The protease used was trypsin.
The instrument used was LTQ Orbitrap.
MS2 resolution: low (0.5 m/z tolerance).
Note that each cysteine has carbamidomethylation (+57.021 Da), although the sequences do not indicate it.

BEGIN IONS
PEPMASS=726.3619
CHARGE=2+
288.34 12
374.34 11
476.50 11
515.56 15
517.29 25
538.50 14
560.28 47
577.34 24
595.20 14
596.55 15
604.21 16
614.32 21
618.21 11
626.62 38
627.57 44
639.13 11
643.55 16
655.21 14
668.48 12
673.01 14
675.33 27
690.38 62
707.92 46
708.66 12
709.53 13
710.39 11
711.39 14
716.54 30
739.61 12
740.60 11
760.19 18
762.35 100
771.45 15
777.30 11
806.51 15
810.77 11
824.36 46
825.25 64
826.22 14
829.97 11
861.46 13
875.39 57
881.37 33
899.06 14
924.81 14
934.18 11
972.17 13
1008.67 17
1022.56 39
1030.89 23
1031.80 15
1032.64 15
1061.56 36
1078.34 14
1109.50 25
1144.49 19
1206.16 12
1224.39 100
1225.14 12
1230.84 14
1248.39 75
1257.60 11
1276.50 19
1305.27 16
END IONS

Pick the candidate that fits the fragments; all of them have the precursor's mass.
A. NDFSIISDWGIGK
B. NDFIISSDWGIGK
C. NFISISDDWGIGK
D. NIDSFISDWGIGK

D

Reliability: 99%
Ion assignments: 374.34 -> y4 | 560.28 -> y5 | 577.34 -> b5 | 675.33 -> y6 | 690.38 -> b6 | 762.35 -> y7 | 777.30 -> b7 | 875.39 -> y8 | 1022.56 -> y9 | 1078.34 -> b9 | 1109.50 -> y10 | 1224.39 -> y11